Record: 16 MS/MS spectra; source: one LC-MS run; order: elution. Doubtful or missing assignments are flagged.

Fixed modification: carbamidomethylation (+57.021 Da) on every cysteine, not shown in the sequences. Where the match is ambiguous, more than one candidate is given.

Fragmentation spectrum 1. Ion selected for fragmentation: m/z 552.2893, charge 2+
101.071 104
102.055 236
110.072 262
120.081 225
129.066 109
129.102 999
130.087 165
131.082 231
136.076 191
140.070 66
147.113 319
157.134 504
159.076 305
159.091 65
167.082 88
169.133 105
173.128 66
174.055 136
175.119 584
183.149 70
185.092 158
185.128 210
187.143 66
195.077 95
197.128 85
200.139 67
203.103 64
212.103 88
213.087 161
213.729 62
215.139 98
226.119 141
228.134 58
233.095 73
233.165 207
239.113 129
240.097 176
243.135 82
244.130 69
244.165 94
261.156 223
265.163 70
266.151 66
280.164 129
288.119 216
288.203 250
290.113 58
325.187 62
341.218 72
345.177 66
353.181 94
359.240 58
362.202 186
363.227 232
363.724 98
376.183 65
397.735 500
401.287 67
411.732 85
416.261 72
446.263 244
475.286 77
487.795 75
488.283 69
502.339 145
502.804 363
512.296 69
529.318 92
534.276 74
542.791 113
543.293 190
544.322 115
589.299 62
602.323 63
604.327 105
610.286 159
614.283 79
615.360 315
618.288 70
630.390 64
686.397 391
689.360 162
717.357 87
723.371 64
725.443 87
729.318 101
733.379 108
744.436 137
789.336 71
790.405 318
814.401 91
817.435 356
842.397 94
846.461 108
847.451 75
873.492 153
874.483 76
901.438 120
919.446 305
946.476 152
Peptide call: ALETSNEALR
Conf.: confident
Precursor mass error: +2.0 ppm
Ions assigned: 102.055 is imm(E), 157.134 is a2+, 175.119 is y1+, 185.128 is b2+, 288.203 is y2+, 359.240 is y3+, 488.283 is y4+, 602.323 is y5+, 689.360 is y6+, 790.405 is y7+, 901.438 is y8-H2O+, 919.446 is y8+

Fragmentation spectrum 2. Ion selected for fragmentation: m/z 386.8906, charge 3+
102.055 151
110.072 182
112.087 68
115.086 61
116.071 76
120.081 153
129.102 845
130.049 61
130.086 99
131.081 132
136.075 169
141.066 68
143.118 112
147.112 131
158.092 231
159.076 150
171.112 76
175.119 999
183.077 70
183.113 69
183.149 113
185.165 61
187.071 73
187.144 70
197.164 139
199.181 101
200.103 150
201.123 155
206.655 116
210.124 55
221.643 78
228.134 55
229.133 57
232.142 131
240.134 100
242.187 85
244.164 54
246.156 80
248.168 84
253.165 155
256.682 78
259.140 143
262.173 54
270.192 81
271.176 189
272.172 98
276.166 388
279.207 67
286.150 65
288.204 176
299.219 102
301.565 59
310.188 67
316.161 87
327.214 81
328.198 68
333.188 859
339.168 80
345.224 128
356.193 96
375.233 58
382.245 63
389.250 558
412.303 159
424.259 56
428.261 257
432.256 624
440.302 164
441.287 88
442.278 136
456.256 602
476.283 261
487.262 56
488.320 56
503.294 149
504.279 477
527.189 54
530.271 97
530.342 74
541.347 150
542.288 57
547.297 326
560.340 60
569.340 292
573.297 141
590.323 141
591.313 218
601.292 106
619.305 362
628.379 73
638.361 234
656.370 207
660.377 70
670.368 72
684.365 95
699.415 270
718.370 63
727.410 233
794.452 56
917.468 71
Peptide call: LRGIESAVSAR
Conf.: confident
Precursor mass error: -1.5 ppm
Ions assigned: 102.055 is imm(E), 112.087 is imm(R-NH3), 158.092 is y1-NH3+, 175.119 is y1+, 246.156 is y2+, 253.165 is b2-NH3+, 270.192 is b2+, 276.166 is b5-H2O++, 299.219 is a3+, 310.188 is b3-NH3+, 316.161 is y3-NH3+, 327.214 is b3+, 333.188 is y3+, 412.303 is a4+, 432.256 is y4+, 440.302 is b4+, 456.256 is internal RGIE, 503.294 is y5+, 541.347 is a5+, 569.340 is b5+, 573.297 is y6-NH3+, 590.323 is y6+, 628.379 is a6+, 638.361 is b6-H2O+, 656.370 is b6+, 699.415 is a7+, 727.410 is b7+
Probably co-isolated: LKAQVDDLTR/3 at m/z 386.89, with 242.187 is b2+, 389.250 is y3+, 504.279 is y4+, 619.305 is y5+, 718.370 is y6+, 917.468 is y8+

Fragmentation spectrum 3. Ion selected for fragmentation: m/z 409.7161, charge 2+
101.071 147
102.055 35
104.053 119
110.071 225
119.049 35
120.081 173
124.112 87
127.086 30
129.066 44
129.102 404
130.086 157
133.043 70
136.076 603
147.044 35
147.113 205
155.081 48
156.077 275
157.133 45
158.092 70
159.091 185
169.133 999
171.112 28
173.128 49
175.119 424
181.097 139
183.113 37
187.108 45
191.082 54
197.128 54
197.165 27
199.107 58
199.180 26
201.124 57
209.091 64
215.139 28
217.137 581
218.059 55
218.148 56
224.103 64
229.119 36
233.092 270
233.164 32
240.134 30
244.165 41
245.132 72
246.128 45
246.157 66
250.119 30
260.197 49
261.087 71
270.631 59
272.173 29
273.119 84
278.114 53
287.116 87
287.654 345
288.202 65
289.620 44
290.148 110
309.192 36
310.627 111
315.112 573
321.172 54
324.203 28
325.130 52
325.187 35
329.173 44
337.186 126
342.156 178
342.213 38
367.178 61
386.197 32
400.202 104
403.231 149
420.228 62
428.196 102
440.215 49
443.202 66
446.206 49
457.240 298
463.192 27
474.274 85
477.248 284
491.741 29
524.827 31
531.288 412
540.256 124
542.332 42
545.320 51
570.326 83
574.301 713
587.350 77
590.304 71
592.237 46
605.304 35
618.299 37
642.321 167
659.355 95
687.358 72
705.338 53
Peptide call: LMPGCIK
Conf.: fairly confident
Precursor mass error: -1.7 ppm
Ions assigned: 104.053 is imm(M), 129.102 is y1-H2O+, 130.086 is y1-NH3+, 133.043 is imm(C(cam)), 147.113 is y1+, 217.137 is a2+, 245.132 is b2+, 260.197 is y2+, 287.654 is y5++, 315.112 is internal PGC, 420.228 is y3+, 428.196 is internal PGCI, 477.248 is y4+, 574.301 is y5+, 705.338 is y6+
Probably co-isolated: KVNDLQGALDR/3 at m/z 410.23, with 175.119 is y1+, 290.148 is y2+, 342.213 is b3+, 403.231 is y3+, 457.240 is b4+, 531.288 is y5+, 570.326 is b5+

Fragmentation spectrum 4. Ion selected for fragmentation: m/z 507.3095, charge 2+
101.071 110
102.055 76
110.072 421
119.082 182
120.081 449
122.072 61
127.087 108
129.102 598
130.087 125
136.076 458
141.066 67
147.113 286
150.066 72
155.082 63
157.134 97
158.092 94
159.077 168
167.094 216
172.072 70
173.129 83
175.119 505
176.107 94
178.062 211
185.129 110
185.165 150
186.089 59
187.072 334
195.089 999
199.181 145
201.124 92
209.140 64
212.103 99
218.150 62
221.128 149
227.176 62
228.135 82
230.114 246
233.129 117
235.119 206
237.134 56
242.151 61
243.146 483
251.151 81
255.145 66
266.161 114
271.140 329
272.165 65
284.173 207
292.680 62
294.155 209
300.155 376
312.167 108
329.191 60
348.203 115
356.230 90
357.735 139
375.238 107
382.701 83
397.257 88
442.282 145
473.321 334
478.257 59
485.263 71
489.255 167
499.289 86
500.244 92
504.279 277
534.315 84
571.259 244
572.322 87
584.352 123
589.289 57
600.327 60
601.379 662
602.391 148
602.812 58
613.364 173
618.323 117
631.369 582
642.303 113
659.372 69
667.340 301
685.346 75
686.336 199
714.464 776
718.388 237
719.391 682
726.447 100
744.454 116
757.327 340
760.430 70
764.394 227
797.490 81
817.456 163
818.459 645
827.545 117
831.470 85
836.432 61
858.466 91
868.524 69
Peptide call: DAIIQGLKR
Conf.: fairly confident
Precursor mass error: +1.5 ppm
Ions assigned: 101.071 is imm(Q), 158.092 is y1-NH3+, 159.077 is a2+, 175.119 is y1+, 187.072 is b2+, 292.680 is y5-NH3++, 300.155 is b3+, 357.735 is y6++, 473.321 is y4+, 584.352 is y5-NH3+, 601.379 is y5+, 714.464 is y6+, 827.545 is y7+

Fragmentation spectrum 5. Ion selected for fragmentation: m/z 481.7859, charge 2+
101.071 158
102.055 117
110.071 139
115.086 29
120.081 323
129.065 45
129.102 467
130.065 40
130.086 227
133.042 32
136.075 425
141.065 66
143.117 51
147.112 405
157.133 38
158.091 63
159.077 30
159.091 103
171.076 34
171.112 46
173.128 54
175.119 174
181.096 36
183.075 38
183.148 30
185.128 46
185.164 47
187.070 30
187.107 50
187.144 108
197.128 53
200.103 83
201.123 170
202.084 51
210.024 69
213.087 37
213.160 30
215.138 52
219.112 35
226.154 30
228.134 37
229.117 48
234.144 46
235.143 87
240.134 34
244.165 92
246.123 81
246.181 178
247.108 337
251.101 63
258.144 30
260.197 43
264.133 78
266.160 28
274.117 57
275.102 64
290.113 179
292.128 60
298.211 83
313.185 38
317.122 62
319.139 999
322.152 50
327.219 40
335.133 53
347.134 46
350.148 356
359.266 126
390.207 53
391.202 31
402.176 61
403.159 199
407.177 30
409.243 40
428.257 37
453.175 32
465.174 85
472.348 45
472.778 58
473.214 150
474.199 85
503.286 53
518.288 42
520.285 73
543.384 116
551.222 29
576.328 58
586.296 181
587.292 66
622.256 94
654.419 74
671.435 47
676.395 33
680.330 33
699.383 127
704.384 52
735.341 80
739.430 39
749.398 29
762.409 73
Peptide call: QYQAILVK
Conf.: confident
Precursor mass error: -2.5 ppm
Ions assigned: 101.071 is a1+, 129.102 is y1-H2O+, 130.086 is y1-NH3+, 136.075 is imm(Y), 147.112 is y1+, 246.181 is y2+, 264.133 is a2+, 274.117 is b2-H2O+, 275.102 is b2-NH3+, 292.128 is b2+, 298.211 is internal AIL, 313.185 is internal QAI, 359.266 is y3+, 402.176 is b3-H2O+, 403.159 is b3-NH3+, 409.243 is y7-NH3++, 472.348 is y4+, 472.778 is prec-H2O++, 473.214 is b4-H2O+, 474.199 is b4-NH3+, 543.384 is y5+, 586.296 is b5-H2O+, 654.419 is y6-NH3+, 699.383 is b6-H2O+

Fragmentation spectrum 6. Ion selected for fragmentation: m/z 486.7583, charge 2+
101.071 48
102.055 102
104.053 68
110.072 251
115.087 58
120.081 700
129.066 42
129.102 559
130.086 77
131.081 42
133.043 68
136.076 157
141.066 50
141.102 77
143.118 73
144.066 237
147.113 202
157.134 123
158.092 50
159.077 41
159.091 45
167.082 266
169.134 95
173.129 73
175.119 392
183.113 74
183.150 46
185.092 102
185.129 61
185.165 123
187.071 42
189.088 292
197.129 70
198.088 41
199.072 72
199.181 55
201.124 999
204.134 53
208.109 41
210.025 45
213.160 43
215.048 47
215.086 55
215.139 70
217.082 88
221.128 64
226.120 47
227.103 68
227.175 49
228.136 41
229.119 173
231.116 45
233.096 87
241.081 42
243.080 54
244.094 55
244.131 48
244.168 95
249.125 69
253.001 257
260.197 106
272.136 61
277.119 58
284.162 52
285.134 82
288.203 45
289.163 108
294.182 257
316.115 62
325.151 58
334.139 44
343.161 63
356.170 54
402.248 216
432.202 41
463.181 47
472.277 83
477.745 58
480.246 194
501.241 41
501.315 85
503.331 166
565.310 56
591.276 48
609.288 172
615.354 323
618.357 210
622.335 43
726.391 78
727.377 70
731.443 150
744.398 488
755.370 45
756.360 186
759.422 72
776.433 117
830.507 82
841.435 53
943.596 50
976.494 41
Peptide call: DIENVINR
Conf.: fairly confident
Precursor mass error: -1.6 ppm
Ions assigned: 102.055 is imm(E), 158.092 is y1-NH3+, 175.119 is y1+, 201.124 is a2+, 229.119 is b2+, 272.136 is y2-NH3+, 289.163 is y2+, 325.151 is internal ENV-H2O, 343.161 is internal ENV, 402.248 is y3+, 501.315 is y4+, 615.354 is y5+, 726.391 is y6-H2O+, 727.377 is y6-NH3+, 744.398 is y6+

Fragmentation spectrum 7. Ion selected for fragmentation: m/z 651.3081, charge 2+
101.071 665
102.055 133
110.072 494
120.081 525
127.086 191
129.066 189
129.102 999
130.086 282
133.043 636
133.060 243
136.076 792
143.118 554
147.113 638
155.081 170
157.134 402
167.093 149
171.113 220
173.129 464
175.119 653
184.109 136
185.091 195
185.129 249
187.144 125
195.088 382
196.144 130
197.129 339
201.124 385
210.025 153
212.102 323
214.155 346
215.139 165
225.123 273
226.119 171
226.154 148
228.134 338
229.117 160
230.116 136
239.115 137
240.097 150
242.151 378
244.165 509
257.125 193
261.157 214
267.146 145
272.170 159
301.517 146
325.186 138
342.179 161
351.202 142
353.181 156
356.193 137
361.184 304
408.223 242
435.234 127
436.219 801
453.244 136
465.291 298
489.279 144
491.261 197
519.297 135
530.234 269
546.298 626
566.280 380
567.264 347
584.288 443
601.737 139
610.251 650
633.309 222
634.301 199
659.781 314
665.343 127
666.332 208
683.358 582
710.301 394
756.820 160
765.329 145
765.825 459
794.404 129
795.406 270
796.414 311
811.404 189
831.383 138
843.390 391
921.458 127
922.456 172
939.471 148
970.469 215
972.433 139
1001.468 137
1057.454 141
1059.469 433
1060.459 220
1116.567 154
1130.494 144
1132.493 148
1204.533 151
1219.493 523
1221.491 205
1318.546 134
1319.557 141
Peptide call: no peptide assigned

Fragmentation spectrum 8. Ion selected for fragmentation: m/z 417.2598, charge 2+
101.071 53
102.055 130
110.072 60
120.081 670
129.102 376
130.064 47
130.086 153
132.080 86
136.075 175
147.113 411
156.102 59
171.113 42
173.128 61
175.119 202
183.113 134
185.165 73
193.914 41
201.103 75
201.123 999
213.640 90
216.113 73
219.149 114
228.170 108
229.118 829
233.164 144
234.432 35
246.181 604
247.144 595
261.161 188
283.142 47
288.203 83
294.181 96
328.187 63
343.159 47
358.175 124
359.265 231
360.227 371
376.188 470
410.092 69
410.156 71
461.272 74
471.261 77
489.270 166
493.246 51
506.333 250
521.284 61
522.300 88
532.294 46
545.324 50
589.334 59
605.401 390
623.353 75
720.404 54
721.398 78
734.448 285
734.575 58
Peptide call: VEVFVIK
Conf.: leaning
Alternatives: VEVFIVK - doubtful
These differ by one swap of neighbours.
Ions assigned for the leading candidate: 102.055 is imm(E), 120.081 is imm(F), 129.102 is y1-H2O+, 130.086 is y1-NH3+, 147.113 is y1+, 201.123 is a2+, 219.149 is internal VF-CO, 229.118 is b2+, 247.144 is internal VF, 328.187 is b3+, 358.175 is internal EVF-H2O, 359.265 is y3+, 360.227 is internal FVI, 376.188 is internal EVF, 506.333 is y4+, 605.401 is y5+, 734.448 is y6+

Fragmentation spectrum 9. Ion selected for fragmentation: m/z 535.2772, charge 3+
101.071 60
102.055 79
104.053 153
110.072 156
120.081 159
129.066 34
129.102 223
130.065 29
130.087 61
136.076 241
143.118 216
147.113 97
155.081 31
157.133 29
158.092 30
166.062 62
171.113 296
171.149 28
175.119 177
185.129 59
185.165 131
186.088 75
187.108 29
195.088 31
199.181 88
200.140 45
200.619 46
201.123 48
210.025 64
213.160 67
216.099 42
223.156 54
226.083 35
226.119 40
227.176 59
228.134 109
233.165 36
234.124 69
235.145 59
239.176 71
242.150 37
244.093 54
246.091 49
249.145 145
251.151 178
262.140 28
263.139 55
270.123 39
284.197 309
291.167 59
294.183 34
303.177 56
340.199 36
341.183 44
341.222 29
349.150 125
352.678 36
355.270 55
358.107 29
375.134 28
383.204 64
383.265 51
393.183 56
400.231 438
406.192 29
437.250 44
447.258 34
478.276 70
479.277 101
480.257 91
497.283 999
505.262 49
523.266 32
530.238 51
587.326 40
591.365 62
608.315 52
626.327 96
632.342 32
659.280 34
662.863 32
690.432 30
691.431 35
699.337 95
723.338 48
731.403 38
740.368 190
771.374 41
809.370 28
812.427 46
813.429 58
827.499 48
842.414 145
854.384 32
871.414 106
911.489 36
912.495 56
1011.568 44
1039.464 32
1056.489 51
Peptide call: unknown
Seems to contain ions of: VALVYGQMNEPPGAR/3 at m/z 534.61, with 171.113 is b2+, 175.119 is y1+, 284.197 is b3+, 303.177 is y3+, 383.265 is b4+, 400.231 is y4+, 497.283 is y5+, 626.327 is y6+, 740.368 is y7+, 871.414 is y8+, 1056.489 is y10+

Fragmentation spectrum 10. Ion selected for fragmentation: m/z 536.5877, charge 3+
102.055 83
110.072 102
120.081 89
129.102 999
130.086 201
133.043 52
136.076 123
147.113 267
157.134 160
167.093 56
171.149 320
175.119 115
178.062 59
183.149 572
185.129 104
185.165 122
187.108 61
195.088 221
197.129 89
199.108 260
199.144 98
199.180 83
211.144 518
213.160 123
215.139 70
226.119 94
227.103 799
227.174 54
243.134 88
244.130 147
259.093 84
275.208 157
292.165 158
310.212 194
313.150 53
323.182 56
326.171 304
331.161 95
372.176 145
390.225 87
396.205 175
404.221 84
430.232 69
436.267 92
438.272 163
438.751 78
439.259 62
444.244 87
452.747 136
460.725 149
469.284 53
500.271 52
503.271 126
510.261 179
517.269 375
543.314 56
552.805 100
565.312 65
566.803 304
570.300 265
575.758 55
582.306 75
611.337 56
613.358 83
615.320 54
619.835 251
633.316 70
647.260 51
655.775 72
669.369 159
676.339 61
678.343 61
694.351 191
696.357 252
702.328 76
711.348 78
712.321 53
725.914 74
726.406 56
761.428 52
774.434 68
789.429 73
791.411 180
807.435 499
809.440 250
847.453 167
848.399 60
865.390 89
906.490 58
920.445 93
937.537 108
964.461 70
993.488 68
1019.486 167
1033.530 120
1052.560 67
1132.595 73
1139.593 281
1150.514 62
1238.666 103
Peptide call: unidentified

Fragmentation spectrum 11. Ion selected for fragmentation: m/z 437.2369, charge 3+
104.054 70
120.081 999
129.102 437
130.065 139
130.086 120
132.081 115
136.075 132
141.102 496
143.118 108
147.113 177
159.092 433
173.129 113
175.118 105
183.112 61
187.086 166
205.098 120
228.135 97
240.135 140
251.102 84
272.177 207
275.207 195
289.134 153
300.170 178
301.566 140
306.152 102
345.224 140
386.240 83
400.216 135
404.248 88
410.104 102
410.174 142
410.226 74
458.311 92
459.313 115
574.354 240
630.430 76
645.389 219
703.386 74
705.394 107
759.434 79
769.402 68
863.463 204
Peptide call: LWFGTMGLEKK
Conf.: confident
Precursor mass error: -0.9 ppm
Ions assigned: 104.054 is imm(M), 120.081 is imm(F), 129.102 is y1-H2O+, 130.086 is y1-NH3+, 147.113 is y1+, 159.092 is imm(W), 205.098 is internal FG, 272.177 is a2+, 275.207 is y2+, 300.170 is b2+, 386.240 is y3-H2O+, 404.248 is y3+, 574.354 is y5+, 705.394 is y6+, 863.463 is y8+

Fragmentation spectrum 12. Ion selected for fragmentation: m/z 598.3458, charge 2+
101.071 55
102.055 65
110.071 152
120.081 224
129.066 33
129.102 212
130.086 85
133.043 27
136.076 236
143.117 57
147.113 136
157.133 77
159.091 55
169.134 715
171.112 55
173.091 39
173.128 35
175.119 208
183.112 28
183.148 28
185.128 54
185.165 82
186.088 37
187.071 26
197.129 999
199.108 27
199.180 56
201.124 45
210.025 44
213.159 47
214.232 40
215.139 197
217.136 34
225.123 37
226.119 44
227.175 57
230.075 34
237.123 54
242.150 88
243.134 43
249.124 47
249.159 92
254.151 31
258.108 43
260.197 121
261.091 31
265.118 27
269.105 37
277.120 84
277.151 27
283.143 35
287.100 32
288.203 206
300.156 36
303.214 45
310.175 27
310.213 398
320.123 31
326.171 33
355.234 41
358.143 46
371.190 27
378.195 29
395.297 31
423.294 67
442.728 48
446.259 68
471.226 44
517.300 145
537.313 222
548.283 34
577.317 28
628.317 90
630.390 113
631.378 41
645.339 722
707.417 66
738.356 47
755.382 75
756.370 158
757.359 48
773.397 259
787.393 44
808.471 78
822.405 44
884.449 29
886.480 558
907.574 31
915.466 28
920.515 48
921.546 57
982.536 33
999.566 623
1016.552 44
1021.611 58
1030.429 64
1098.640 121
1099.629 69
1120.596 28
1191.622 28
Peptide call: VPLLQHTLM(+15.99)K
Conf.: leaning
Ions assigned: 101.071 is imm(Q), 110.071 is imm(H), 129.102 is y1-H2O+, 130.086 is y1-NH3+, 147.113 is y1+, 169.134 is a2+, 197.129 is b2+, 199.180 is internal LL-CO, 215.139 is internal TL, 227.175 is internal LL, 242.150 is internal LQ, 277.120 is y2-NH3+, 310.213 is b3+, 355.234 is internal LLQ, 378.195 is y6-H2O++, 423.294 is b4+, 628.317 is y5-NH3+, 645.339 is y5+, 755.382 is y6-H2O+, 756.370 is y6-NH3+, 773.397 is y6+, 886.480 is y7+, 982.536 is y8-NH3+, 999.566 is y8+

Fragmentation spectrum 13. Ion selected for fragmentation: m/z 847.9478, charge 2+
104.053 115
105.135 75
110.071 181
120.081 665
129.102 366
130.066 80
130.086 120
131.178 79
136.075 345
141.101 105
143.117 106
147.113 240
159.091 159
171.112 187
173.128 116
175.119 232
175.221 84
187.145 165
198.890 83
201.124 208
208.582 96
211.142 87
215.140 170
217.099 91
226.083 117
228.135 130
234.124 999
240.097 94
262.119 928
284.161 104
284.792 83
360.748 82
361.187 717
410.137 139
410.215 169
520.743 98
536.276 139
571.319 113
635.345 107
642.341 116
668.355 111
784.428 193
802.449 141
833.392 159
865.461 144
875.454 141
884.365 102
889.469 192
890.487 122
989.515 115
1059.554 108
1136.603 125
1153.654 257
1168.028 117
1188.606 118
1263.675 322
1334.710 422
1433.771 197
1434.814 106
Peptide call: NFVAGGFISHYLLEK
Conf.: fairly confident
Precursor mass error: -1.0 ppm
Ions assigned: 110.071 is imm(H), 120.081 is imm(F), 129.102 is y1-H2O+, 130.086 is y1-NH3+, 136.075 is imm(Y), 143.117 is internal VA-CO, 147.113 is y1+, 171.112 is internal VA, 173.128 is internal IS-CO, 201.124 is internal IS, 228.135 is internal VAG, 234.124 is a2+, 262.119 is b2+, 361.187 is b3+, 784.428 is y6-H2O+, 802.449 is y6+, 1263.675 is y11+, 1334.710 is y12+, 1433.771 is y13+

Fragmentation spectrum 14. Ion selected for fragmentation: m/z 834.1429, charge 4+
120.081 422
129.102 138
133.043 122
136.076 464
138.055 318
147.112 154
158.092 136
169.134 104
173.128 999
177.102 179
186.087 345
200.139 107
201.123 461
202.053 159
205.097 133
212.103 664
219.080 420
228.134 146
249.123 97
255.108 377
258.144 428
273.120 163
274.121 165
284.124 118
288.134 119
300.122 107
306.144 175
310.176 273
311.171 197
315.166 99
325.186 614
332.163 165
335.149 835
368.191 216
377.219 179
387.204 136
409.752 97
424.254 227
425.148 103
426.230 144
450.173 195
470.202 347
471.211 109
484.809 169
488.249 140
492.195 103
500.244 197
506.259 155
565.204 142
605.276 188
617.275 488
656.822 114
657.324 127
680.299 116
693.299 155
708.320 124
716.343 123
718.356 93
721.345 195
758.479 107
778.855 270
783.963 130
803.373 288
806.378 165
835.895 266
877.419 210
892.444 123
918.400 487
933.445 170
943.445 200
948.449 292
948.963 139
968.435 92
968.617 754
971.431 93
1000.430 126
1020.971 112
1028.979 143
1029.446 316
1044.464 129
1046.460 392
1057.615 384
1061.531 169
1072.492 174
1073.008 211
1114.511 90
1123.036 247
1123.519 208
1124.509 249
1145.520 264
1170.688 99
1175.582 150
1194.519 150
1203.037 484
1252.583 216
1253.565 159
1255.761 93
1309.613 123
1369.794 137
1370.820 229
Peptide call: not identified
Seems to contain ions of: AM(+15.99)ICIITNPVNSTVPIAAEVLKK/3 at m/z 833.46, with 147.112 is y1+, 219.080 is b2+, 332.163 is b3+, 492.195 is b4+, 605.276 is b5+, 758.479 is y7+, 968.617 is y9+, 1255.761 is y12+

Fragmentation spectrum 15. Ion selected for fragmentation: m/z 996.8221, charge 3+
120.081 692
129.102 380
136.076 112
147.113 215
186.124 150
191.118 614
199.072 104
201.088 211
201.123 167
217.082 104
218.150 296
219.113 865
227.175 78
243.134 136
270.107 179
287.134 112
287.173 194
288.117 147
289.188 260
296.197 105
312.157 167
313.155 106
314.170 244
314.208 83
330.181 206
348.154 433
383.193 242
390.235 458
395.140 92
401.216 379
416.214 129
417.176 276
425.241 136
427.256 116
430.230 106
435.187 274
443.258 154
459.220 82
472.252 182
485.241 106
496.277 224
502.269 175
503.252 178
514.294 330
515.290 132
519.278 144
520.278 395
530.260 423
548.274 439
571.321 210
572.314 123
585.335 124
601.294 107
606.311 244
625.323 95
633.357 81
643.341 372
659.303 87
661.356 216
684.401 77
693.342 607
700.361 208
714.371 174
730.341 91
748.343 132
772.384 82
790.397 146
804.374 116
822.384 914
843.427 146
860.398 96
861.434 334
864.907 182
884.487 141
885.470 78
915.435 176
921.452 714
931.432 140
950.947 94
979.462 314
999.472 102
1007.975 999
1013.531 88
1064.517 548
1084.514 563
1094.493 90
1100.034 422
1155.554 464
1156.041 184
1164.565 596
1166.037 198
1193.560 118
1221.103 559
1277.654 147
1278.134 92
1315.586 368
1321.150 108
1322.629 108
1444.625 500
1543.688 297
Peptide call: no peptide assigned

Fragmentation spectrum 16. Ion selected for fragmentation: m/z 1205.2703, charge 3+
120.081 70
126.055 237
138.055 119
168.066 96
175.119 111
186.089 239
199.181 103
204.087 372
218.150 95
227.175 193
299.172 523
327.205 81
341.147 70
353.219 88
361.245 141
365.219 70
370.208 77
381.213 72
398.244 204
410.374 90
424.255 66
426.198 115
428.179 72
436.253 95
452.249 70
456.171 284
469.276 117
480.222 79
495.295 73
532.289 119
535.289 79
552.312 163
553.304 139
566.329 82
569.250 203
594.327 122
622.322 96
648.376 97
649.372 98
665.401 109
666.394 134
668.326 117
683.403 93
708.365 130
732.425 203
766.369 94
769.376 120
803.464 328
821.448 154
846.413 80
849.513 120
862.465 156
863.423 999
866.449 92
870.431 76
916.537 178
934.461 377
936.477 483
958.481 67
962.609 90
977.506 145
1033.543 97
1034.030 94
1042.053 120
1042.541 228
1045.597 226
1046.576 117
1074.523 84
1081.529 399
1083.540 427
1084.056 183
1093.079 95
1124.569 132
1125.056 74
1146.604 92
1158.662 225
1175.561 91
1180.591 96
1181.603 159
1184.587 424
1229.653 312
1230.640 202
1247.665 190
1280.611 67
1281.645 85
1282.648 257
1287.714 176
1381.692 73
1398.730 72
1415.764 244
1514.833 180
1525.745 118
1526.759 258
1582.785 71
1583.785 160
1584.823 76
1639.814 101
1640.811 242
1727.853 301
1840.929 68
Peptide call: unassigned

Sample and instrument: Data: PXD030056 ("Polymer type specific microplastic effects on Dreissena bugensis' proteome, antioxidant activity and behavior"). Species sampled: Dreissena rostriformis bugensis. Quagga mussels (Dreissena bugensis) were exposed for nine days to microplastic particles of polyamide, polyethylene terephthalate, polystyrene or polylactic acid, or to ground mussel shell as a natural particle control. Behaviour, antioxidant enzyme activity and the digestive gland proteome were compared between exposure groups. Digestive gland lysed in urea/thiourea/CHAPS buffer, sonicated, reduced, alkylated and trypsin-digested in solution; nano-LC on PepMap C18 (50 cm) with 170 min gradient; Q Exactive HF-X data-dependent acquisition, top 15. Sample conditions: material: digestive gland. The digestion used trypsin. The experiment used Q Exactive HF-X as its mass spectrometer.